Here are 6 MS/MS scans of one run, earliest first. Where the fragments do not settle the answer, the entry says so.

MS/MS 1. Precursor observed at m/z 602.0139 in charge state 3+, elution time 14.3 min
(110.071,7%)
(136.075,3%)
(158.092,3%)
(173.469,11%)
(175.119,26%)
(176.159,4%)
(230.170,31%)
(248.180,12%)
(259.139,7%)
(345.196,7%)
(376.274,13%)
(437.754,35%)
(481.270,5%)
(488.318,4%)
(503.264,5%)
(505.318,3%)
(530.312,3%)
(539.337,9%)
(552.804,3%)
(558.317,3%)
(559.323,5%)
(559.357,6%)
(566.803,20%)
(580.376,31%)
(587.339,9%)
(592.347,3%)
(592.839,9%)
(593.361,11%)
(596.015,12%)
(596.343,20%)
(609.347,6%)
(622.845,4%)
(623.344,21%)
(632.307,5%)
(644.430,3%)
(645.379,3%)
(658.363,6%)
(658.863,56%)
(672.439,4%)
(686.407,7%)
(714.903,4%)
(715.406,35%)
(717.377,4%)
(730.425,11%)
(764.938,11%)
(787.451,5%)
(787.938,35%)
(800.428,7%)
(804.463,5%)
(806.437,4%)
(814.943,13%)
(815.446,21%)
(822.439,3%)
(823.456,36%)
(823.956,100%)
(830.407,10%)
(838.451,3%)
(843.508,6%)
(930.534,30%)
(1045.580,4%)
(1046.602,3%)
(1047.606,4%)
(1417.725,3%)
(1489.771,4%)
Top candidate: (+229.16)-DK(+229.16)D(+57.02)SGNLAIVTR
Probability: 75%
Other possibilities: -
Identified fragments: 175.119: y1, 488.318: y4, 559.357: y5, 672.439: y6, 843.508: y8, 930.534: y9, 730.425: y11^2, 345.196: b1, 437.754: b3^2, 481.270: b4^2, 566.803: b6^2, 623.344: b7^2, 658.863: b8^2, 715.406: b9^2, 764.938: b10^2, 158.092: y1-NH3, 259.139: y2-NH3, 596.015: p-H2O^3, 596.343: p-NH3^3, 230.170: intact tag

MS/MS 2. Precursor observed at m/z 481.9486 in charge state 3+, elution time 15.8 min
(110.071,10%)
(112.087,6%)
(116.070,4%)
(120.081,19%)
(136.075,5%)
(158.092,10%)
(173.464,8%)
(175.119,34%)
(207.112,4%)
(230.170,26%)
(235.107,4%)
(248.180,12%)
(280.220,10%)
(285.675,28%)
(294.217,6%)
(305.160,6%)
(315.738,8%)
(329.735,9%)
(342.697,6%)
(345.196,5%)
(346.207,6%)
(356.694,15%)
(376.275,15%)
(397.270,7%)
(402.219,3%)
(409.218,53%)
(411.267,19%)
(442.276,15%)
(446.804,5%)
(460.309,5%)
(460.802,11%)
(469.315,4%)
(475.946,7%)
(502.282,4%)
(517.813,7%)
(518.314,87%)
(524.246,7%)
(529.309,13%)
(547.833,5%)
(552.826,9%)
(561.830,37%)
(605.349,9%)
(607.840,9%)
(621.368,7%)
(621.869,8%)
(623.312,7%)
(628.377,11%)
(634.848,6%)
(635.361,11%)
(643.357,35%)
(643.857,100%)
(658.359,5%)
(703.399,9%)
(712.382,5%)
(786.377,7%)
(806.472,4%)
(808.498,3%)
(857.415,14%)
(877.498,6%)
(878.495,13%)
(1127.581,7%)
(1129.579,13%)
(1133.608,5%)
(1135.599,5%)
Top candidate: (+229.16)-K(+229.16)AYVDSFR
Probability: 99%
Other possibilities: -
Identified fragments: 175.119: y1, 409.218: y3, 524.246: y4, 623.312: y5, 786.377: y6, 857.415: y7, 294.217: b1^2, 329.735: b2^2, 411.267: b3^2, 460.802: b4^2, 518.314: b5^2, 561.830: b6^2, 635.361: b7^2, 158.092: y1-NH3, 305.160: y2-NH3, 552.826: b6-H2O^2, 475.946: p-H2O^3, 207.112: internal AY-CO, 235.107: internal AY, 112.087: imm R-NH3, 120.081: imm F, 136.075: imm Y, 230.170: intact tag

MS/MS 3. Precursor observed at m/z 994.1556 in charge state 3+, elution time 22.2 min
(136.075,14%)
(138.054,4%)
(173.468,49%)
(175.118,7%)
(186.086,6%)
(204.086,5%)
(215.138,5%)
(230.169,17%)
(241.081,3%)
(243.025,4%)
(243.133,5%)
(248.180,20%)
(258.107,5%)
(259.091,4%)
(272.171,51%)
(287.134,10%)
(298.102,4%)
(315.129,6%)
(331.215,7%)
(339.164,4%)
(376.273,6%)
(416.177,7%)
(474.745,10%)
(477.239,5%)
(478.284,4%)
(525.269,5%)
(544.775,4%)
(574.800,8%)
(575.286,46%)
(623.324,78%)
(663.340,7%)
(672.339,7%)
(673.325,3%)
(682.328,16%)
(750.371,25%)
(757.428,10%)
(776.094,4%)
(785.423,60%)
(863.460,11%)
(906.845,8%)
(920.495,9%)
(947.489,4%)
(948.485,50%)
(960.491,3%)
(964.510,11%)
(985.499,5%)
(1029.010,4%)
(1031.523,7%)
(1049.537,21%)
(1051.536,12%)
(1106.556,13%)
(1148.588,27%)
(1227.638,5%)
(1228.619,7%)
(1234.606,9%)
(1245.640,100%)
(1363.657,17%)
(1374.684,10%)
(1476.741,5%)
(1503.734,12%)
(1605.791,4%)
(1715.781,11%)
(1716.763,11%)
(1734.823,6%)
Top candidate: (+229.16)-TEDPIYTGQEIEEPPSTISSVNTSR at M+1
Probability: 99%
Other possibilities: -
Identified fragments: 175.118: y1, 477.239: y4, 663.340: y6, 750.371: y7, 863.460: y8, 964.510: y9, 1051.536: y10, 1148.588: y11, 574.800: y11^2, 1245.640: y12, 623.324: y12^2, 1374.684: y13, 1503.734: y14, 331.215: b1, 575.286: b3, 672.339: b4, 785.423: b5, 948.485: b6, 1049.537: b7, 1106.556: b8, 1234.606: b9, 1363.657: b10, 1476.741: b11, 1605.791: b12, 1734.823: b13, 1227.638: y12-H2O, 1228.619: y12-NH3, 1031.523: b7-H2O, 757.428: a5, 920.495: a6, 186.086: internal GQ, 215.138: internal TI, 241.081: internal EE-H2O, 243.133: internal EI, 258.107: internal QE, 259.091: internal EE, 287.134: internal TGQ, 315.129: internal GQE, 416.177: internal TGQE, 136.075: imm Y, 230.169: intact tag

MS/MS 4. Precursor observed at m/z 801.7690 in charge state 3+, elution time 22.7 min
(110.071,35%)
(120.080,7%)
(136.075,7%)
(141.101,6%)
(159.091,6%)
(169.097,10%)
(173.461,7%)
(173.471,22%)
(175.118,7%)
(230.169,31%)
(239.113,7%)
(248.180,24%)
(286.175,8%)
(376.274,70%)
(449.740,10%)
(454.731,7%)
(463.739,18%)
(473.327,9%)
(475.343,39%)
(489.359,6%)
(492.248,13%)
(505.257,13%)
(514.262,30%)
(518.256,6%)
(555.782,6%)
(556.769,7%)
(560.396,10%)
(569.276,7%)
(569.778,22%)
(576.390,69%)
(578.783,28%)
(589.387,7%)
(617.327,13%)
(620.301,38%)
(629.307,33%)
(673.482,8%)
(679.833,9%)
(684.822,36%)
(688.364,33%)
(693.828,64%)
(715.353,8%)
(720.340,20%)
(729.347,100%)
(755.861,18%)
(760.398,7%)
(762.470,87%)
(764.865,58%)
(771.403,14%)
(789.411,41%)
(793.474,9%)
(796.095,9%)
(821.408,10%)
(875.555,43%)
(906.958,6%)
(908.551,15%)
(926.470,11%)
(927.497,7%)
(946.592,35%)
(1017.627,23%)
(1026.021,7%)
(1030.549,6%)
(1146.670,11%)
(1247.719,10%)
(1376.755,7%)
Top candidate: (+229.16)-GAC(+57.02)VATHTETEAALWTVK(+229.16)
Probability: 90%
Other possibilities: -
Identified fragments: 376.274: y1, 475.343: y2, 576.390: y3, 762.470: y4, 875.555: y5, 946.592: y6, 1017.627: y7, 1146.670: y8, 1247.719: y9, 1376.755: y10, 518.256: b3, 617.327: b4, 688.364: b5, 789.411: b6, 926.470: b7, 463.739: b7^2, 514.262: b8^2, 578.783: b9^2, 629.307: b10^2, 693.828: b11^2, 729.347: b12^2, 764.865: b13^2, 821.408: b14^2, 771.403: b6-H2O, 454.731: b7-H2O^2, 505.257: b8-H2O^2, 569.778: b9-H2O^2, 620.301: b10-H2O^2, 684.822: b11-H2O^2, 720.340: b12-H2O^2, 755.861: b13-H2O^2, 239.113: internal TH, 110.071: imm H, 159.091: imm W, 230.169: intact tag

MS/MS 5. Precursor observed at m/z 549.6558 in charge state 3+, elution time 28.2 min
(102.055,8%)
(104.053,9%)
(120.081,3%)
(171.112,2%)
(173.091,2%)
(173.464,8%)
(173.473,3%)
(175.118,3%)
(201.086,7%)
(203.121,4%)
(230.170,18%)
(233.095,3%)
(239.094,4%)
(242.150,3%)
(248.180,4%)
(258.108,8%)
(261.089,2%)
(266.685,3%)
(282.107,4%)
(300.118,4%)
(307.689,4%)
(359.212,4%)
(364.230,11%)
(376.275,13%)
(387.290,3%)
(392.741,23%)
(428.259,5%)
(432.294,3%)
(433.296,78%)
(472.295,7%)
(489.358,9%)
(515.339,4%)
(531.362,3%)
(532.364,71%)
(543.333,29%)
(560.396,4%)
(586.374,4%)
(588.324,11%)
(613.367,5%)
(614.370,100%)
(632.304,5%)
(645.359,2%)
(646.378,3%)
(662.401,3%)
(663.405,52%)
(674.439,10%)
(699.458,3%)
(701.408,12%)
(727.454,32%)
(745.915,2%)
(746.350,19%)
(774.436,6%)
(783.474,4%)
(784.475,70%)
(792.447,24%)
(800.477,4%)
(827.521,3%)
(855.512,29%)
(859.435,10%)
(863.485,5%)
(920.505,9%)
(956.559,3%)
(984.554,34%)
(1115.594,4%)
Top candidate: unassigned

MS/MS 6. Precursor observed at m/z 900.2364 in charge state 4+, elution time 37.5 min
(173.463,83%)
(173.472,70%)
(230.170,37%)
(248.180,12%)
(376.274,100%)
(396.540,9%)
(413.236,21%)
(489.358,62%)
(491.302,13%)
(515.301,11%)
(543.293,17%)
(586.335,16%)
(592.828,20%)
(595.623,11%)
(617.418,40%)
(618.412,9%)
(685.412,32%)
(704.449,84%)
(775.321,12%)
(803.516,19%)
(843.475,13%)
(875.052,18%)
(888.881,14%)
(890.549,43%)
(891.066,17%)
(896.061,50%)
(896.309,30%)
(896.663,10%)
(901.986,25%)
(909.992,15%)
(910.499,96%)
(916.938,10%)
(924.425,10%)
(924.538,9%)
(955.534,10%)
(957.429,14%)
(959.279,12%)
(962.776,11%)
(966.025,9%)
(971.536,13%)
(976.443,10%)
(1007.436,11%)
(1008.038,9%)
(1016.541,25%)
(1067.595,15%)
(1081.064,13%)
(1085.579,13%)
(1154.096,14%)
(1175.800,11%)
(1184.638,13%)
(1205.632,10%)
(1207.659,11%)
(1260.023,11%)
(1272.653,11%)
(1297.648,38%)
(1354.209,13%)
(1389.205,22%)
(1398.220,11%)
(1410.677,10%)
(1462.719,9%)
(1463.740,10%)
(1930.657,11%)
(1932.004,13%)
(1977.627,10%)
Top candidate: (+229.16)-EGVAVSAQNVYDK(+229.16)PN(+0.98)GAFTGEISVSQLK(+229.16) at M+1
Probability: 90%
Other possibilities: -
Identified fragments: 376.274: y1, 489.358: y2, 617.418: y3, 704.449: y4, 803.516: y5, 890.549: y6, 515.301: b3, 586.335: b4, 685.412: b5, 843.475: b7, 971.536: b8, 1085.579: b9, 1184.638: b10, 1462.719: b12, 910.499: b13^2, 1016.541: b15^2, 1154.096: b18^2, 1297.648: b21^2, 1354.209: b22^2, 901.986: b13-NH3^2, 1008.038: b15-NH3^2, 1389.205: b23-NH3^2, 230.170: intact tag

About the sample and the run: Taxon: Thermochaetoides thermophila. Sample details: strain: CGMCC 3.17990; material: mycelium; medium: CCM medium; time: 3 days growth; temperature: 30, 50 and 55 °C mixed in one TMT set; fraction: 2. The proteins were cleaved with trypsin. Precursors were fragmented using HCD; instrument: Q Exactive Plus.